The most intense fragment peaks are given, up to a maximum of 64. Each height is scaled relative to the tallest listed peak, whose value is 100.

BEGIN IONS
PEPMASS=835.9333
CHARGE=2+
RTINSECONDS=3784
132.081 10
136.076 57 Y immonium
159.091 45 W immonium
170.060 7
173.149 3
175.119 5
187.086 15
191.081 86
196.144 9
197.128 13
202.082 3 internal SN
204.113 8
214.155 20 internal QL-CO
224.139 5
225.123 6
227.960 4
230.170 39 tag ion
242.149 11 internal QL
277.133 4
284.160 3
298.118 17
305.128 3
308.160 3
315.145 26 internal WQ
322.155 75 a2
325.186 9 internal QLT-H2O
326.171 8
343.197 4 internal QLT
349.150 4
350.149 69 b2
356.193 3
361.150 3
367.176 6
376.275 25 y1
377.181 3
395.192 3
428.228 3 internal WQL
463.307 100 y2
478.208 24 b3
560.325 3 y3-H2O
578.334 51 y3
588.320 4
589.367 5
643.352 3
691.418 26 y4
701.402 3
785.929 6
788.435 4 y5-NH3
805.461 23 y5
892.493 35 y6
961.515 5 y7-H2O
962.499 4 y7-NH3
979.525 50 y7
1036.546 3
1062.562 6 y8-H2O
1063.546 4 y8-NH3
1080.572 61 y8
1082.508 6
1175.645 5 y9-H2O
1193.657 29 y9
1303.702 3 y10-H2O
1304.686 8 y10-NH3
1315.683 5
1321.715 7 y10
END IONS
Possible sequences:
#1 YWQLTSSNLDSK[TMT6plex] - 0.99
Molecular formula: C72[13C]4H116N17[15N]O24; Explained intensity: 76%; Bond coverage: 10 of 11; Measured neutral mass: 1669.852 Da; Stretches of unproven order: Y1-W2

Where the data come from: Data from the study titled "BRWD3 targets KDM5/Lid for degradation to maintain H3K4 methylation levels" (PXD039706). The biological material was derived from Drosophila melanogaster. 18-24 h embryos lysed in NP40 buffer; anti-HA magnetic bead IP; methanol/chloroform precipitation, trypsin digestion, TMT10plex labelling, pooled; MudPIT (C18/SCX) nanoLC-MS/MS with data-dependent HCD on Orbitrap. Sample conditions: material: embryos; time: 18-24 h after egg laying; extract: anti-HA immunoprecipitation; mixed conditions: BRWD3-HA IP and Oregon-R control IP, 3 replicates each. Protease used: trypsin. Spectra were recorded on Orbitrap Fusion using HCD fragmentation.